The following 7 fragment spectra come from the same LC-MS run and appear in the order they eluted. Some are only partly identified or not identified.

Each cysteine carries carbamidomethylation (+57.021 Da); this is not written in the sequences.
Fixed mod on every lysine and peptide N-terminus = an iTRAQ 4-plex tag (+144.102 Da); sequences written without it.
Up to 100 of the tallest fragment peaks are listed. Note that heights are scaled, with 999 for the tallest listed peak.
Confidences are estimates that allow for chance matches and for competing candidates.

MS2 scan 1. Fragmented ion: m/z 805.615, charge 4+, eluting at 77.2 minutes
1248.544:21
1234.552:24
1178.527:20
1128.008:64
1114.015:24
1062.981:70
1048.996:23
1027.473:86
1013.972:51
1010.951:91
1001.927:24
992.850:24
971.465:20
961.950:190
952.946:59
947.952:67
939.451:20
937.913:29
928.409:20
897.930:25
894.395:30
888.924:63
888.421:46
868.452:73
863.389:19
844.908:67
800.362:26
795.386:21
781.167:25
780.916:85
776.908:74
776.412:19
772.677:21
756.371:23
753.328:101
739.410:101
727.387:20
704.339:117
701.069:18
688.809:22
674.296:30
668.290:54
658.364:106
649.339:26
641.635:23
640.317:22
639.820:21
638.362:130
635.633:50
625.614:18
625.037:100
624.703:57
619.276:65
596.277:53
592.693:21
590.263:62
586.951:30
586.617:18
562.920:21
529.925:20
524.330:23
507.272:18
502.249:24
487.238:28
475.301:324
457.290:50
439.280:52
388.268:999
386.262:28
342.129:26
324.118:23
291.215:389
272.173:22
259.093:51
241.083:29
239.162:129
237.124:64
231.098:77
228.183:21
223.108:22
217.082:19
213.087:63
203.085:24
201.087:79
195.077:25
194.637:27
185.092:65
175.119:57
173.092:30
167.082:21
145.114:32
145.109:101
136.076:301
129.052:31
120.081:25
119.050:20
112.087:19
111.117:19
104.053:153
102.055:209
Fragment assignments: y1 +K at 291.215, y2 +P at 388.268, y2++ at 194.637, y3 +S at 475.301, y4 +Y at 638.362, y5 +T at 739.410, y6 +E at 868.452, b3++ +IER at 272.173, b4 +D at 658.364, b9++ at 688.809, b10++ +E at 753.328, b15+++ at 674.296, y3-H2O at 457.290, y13-H2O++ at 800.362, b5-H3PO4 at 727.387, b9-H3PO4++ at 639.820, b10-H3PO4++ at 704.339, b13-NH3++ at 894.395, b14-NH3++ at 937.913, b15-H3PO4++ at 961.950, b15-H2O++ at 1001.927, b16-H3PO4++ at 1027.473, b17-H3PO4++ at 1062.981, int SP-H2O at 167.082, int AE-CO at 173.092, int SP at 185.092, int AE at 201.087, int MA at 203.085, int ET-H2O at 213.087, int SE at 217.082, int ET at 231.098, int EE-H2O at 241.083, int EE at 259.093, imm(E) at 102.055, imm(M) at 104.053, imm(R-NH3) at 112.087, imm(Y) at 136.076, whole tag at 145.109, b9-H3PO4++ M+1 at 640.317
Putative peptide: IERDS(ph)REHEEPTTSEMAEETYSPK
Match confidence: secure
Order not fixed by the main ion series: I1-R3, S5-E9, P11-E15, M16-E18

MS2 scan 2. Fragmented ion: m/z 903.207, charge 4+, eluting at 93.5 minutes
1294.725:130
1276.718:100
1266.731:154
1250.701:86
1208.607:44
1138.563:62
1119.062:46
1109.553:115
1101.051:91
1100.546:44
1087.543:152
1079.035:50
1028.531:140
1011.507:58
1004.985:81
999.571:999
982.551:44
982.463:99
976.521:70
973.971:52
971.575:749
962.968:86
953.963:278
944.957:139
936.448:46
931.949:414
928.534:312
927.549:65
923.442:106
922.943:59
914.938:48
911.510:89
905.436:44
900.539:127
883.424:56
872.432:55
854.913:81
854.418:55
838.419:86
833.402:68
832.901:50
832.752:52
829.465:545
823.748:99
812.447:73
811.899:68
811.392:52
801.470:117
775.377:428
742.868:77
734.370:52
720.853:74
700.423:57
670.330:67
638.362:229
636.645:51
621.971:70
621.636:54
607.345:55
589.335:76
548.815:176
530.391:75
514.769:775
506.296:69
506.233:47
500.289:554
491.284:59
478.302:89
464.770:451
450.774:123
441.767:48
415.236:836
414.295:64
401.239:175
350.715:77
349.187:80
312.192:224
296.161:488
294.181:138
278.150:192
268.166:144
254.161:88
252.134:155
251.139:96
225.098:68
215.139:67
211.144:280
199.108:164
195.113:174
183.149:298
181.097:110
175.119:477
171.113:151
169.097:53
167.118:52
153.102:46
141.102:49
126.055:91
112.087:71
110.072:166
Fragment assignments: y1 +R at 175.119, y7 at 775.377, y9 +PR at 1028.531, y9++ at 514.769, b2 +LR at 414.295, b5 +GTQ at 700.423, b5++ at 350.715, b6 +E at 829.465, b6++ at 415.236, b7 +V at 928.534, b7++ at 464.770, b8 +A at 999.571, b8++ at 500.289, b9++ +P at 548.815, b11 +PT at 1294.725, y9-NH3 at 1011.507, y14-H3PO4++ at 742.868, y15-H3PO4++ at 811.392, y16-H3PO4++ at 854.913, y17-H3PO4++ at 905.436, y18-H3PO4++ at 953.963, y21-H3PO4++ at 1109.553, y23-H3PO4++ at 1208.607, b7-NH3 at 911.510, b8-NH3 at 982.551, b8-H2O++ at 491.284, b11-H2O at 1276.718, a6 at 801.470, a7 at 900.539, a8 at 971.575, a11 at 1266.731, int AP-CO at 141.102, int PP-CO at 167.118, int AP at 169.097, int VA at 171.113, int PT-H2O at 181.097, int PL-CO at 183.149, int PP at 195.113, int PT at 199.108, int PL at 211.144, int LT at 215.139, int SH at 225.098, int PR at 254.161, int VAP at 268.166, int PPT-H2O at 278.150, int TPL-H2O at 294.181, int PPT at 296.161, int TPL at 312.192, int PPTPL at 506.296, int PPTPLT at 607.345, imm(H) at 110.072, imm(R-NH3) at 112.087, y15-H3PO4++ M+1 at 811.899
Putative peptide: LRGTQEVAPPTPLTPTSHTANTS(ph)PRPVSGMER
Match confidence: probable
Order not fixed by the main ion series: L1-R2, G3-Q5, P10-T11, P12-S23, P24-R25, P26-E31

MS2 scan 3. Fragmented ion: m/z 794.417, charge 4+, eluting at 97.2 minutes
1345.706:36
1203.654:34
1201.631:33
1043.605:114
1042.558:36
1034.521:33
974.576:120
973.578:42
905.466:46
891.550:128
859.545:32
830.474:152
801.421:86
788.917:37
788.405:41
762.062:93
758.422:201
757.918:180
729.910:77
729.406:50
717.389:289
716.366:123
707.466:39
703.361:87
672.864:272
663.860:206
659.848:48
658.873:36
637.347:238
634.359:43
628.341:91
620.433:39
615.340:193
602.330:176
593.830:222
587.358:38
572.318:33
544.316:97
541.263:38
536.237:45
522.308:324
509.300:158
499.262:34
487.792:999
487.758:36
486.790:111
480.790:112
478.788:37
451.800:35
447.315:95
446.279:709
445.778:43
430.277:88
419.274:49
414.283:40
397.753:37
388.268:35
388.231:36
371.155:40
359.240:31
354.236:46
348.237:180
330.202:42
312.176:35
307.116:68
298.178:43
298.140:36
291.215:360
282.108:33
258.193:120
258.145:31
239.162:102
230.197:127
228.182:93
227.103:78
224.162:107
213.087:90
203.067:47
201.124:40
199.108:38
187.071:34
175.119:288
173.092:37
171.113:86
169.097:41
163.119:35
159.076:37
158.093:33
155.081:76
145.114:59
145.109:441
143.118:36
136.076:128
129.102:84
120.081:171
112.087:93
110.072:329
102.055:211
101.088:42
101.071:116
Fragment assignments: y1 +K at 291.215, y2 +G at 348.237, y3 +K at 620.433, y4 +S at 707.466, y4++ at 354.236, y5++ +S at 397.753, y6 +P at 891.550, y6++ at 446.279, b1 +I at 258.193, b2 +T at 359.240, b5 +VEK at 859.545, b5++ at 430.277, b6 +D at 974.576, b6++ at 487.792, b8++ +PD at 593.830, b9++ +S at 637.347, b10++ +A at 672.864, b11++ +L at 729.406, b12++ +G at 757.918, y7-H3PO4++ at 480.790, b6-H2O++ at 478.788, b9-H2O++ at 628.341, b10-H2O++ at 663.860, a1 at 230.197, int LG-CO at 143.118, int SA at 159.076, int LG at 171.113, int GE at 187.071, int TV at 201.124, int DS at 203.067, int DP at 213.087, int GIS at 258.145, int PDSA at 371.155, int KD at 388.231, int PDSALG at 541.263, imm(E) at 102.055, whole tag at 145.109, b11++ M+1 at 729.910, b12++ M+1 at 758.422
Putative peptide: ITVEKDPDSALGISDGETS(ph)PSSKGK
Match confidence: probable
Order not fixed by the main ion series: V3-K5, P7-D8, I13-S19

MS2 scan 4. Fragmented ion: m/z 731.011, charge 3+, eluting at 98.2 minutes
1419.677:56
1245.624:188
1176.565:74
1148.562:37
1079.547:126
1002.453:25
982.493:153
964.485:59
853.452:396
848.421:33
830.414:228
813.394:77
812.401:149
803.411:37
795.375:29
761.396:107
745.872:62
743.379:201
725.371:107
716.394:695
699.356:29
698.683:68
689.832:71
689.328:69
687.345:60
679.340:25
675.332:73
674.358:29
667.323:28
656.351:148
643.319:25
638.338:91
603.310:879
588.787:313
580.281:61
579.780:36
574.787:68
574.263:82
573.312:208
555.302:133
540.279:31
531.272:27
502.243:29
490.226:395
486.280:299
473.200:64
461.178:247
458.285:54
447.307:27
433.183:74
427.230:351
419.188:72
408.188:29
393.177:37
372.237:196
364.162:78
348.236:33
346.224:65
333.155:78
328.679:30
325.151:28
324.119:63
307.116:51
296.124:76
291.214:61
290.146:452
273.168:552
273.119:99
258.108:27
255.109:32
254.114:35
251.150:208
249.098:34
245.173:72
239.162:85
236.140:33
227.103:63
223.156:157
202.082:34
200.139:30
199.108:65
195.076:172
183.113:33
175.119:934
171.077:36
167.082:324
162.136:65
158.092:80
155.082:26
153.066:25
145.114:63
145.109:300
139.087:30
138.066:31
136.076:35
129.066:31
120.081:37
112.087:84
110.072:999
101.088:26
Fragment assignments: y1 +R at 175.119, y2 +D at 290.146, y3 +E at 419.188, y4 +A at 490.226, y5 +L at 603.310, y6 +L at 716.394, y7 +H at 853.452, y7++ at 427.230, y8 +E at 982.493, y9 +P at 1079.547, y9++ at 540.279, b1 +Q at 273.168, b2 +V at 372.237, b3 +N at 486.280, b4 +S at 573.312, b5 +T at 674.358, b6 +S at 761.396, b7 +S at 848.421, y1-NH3 at 158.092, y2-NH3 at 273.119, y4-NH3 at 473.200, y8-H2O at 964.485, y9-H2O++ at 531.272, y10-H3PO4 at 1148.562, y10-H3PO4++ at 574.787, y11-H3PO4 at 1245.624, y13-H3PO4 at 1419.677, b4-H2O at 555.302, b5-H2O at 656.351, b6-H2O at 743.379, b7-H2O at 830.414, b12-H3PO4++ at 689.328, b13-H3PO4++ at 745.872, a1 at 245.173, a3 at 458.285, int PE-CO at 199.108, int NS at 202.082, int HL-CO at 223.156, int PE at 227.103, int HL at 251.150, int PEH at 364.162, imm(H) at 110.072, imm(R-NH3) at 112.087, whole tag at 145.109, b12-H3PO4++ M+1 at 689.832
Putative peptide: QVNSTSSPS(ph)PEHLLAEDR
Match confidence: secure
Order not fixed by the main ion series: P8-S9

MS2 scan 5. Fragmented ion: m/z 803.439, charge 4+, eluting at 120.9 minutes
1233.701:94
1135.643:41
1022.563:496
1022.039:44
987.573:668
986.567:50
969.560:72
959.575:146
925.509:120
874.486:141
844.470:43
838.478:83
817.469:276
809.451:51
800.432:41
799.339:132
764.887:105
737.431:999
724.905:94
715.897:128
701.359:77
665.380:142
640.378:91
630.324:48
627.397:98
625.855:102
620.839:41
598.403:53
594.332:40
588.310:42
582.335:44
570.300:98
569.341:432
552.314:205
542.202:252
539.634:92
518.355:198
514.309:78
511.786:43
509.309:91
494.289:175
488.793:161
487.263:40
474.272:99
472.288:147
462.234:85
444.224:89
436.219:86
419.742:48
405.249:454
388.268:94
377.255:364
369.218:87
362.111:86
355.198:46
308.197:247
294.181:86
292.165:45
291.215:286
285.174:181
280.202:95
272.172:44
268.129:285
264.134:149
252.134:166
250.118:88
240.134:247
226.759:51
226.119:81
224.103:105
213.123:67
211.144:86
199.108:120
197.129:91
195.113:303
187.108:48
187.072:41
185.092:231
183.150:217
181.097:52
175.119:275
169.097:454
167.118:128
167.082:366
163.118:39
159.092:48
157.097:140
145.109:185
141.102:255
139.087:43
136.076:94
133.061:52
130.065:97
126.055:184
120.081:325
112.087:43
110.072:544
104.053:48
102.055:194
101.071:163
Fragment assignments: y1 +R at 175.119, y4 +PVT at 472.288, y5 +P at 569.341, y5++ at 285.174, y6 +A at 640.378, y7 +P at 737.431, y7++ at 369.218, y8 +T at 838.478, y8++ at 419.742, y9 +S at 925.509, y10 +P at 1022.563, y10++ at 511.786, y11 +L at 1135.643, y13++ +PP at 665.380, b2 +TK at 518.355, y5-NH3 at 552.314, b7-NH3 at 969.560, b9-NH3++ at 582.335, b12-NH3++ at 764.887, int PAA at 240.134, int PPP at 292.165, int PPV at 294.181, int LPP at 308.197, int PPS(ph) at 362.111, int PPPL at 405.249, imm(R-NH3) at 112.087, whole tag at 145.109
Putative peptide: TKPSNGLPPS(ph)PTPAAPPPLPSTPAPPVTR
Match confidence: uncertain
Other contenders: TKPSNGLPPSPT(ph)PAAPPPLPSTPAPPVTR (outside chance); TKPS(ph)NGLPPSPTPAAPPPLPSTPAPPVTR (outside chance)
The peaks do not settle the modification site.

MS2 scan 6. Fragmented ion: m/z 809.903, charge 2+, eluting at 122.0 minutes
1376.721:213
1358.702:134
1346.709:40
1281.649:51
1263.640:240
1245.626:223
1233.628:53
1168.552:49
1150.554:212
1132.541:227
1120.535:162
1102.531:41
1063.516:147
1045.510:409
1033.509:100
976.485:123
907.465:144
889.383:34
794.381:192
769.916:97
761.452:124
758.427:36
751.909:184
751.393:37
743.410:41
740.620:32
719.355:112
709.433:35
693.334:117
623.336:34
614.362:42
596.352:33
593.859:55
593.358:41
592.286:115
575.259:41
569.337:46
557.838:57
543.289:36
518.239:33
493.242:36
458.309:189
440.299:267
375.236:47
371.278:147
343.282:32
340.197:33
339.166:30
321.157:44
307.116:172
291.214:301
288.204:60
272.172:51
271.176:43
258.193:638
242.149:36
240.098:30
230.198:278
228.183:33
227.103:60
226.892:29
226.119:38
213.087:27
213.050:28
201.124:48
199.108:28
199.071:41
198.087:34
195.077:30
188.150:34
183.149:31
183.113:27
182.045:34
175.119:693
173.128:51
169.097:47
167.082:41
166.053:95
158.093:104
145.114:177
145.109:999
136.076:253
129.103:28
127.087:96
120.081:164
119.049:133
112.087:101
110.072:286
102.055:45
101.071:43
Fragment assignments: y1 +R at 175.119, y2 +L at 288.204, y3 +S at 375.236, y5 +GC at 592.286, y6 +T at 693.334, y7 +T at 794.381, y8 +L at 907.465, b1 +L at 258.193, b2 +L at 371.278, b3 +S at 458.309, y1-NH3 at 158.093, y2-NH3 at 271.176, y4-NH3 at 518.239, y5-NH3 at 575.259, y9-H3PO4 at 976.485, y10-H3PO4 at 1063.516, y11-H3PO4 at 1150.554, y12-H3PO4 at 1263.640, b3-H2O at 440.299, b5-H3PO4 at 614.362, b11-H3PO4 at 1233.628, b12-H3PO4 at 1346.709, a1 at 230.198, a2 at 343.282, imm(R-NH3) at 112.087, whole tag at 145.109
Putative peptide: LLSSS(ph)LTTGCSLR
Match confidence: probable
Other contenders: LLSS(ph)SLTTGCSLR (outside chance)
The peaks do not settle the modification site.
Order not fixed by the main ion series: S4-S5, G9-C10

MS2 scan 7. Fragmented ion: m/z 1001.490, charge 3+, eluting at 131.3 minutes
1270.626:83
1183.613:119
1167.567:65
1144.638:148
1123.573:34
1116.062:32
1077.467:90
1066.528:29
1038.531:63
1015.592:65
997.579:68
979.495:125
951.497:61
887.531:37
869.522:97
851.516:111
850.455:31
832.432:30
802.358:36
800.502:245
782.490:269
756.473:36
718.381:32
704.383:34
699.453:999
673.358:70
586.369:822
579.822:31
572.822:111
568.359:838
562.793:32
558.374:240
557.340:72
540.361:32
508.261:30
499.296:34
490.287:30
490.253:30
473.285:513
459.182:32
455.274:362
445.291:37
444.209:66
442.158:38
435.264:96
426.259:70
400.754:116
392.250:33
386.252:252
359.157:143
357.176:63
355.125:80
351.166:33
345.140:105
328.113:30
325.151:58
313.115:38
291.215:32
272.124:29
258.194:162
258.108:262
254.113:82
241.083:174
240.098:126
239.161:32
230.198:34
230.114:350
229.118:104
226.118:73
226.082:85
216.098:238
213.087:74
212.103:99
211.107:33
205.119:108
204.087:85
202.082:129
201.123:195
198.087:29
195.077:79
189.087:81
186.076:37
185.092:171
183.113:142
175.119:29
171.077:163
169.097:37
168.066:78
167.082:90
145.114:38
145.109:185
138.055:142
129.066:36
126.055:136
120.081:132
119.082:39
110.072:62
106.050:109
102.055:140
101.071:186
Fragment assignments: y1 +S at 106.050, y2 +V at 205.119, b1 +L at 258.194, b2 +Q at 386.252, b3 +S at 473.285, b4 +L at 586.369, b5 +L at 699.453, b6 +T at 800.502, b7 +S at 887.531, b8 +Q at 1015.592, b9 +E at 1144.638, y4-H2O at 444.209, y9-H3PO4++ at 508.261, y11-H3PO4 at 1183.613, b3-H2O at 455.274, b4-H2O at 568.359, b6-H2O at 782.490, b7-H2O at 869.522, b8-H2O at 997.579, a1 at 230.198, a3 at 445.291, a4 at 558.374, int SP-H2O at 167.082, int PA at 169.097, int TS-H2O at 171.077, int SL-H2O at 183.113, int SP at 185.092, int TS at 189.087, int QS-H2O at 198.087, int SL at 201.123, int NS at 202.082, int EV-H2O at 211.107, int TQ-H2O at 212.103, int QS at 216.098, int EV at 229.118, int TQ at 230.114, int QE-H2O at 240.098, int QE at 258.108, int SQE at 345.140, int QEV at 357.176, int TQE at 359.157, int SQEN at 459.182, imm(Q) at 101.071, imm(E) at 102.055, whole tag at 145.109
Putative peptide: LQSLLTSQENSSTTSPARNS(ph)LTQEVS
Match confidence: uncertain
Other contenders: LQSLLTSQENSSTTSPARNSLT(ph)QEVS (outside chance); LQSLLTSQENSSTTS(ph)PARNSLTQEVS (outside chance)
The peaks do not settle the modification site.

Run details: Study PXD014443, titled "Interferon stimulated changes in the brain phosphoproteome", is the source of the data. The material is from Mus musculus. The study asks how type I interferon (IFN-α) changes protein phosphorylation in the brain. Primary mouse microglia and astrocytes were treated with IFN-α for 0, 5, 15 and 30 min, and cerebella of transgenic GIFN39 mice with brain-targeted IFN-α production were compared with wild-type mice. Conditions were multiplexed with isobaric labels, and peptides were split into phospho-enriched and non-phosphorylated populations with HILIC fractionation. Sample details: material: primary astrocytes; extract: singly phosphorylated peptides; fraction: 2. Protease: trypsin. Run on Q Exactive.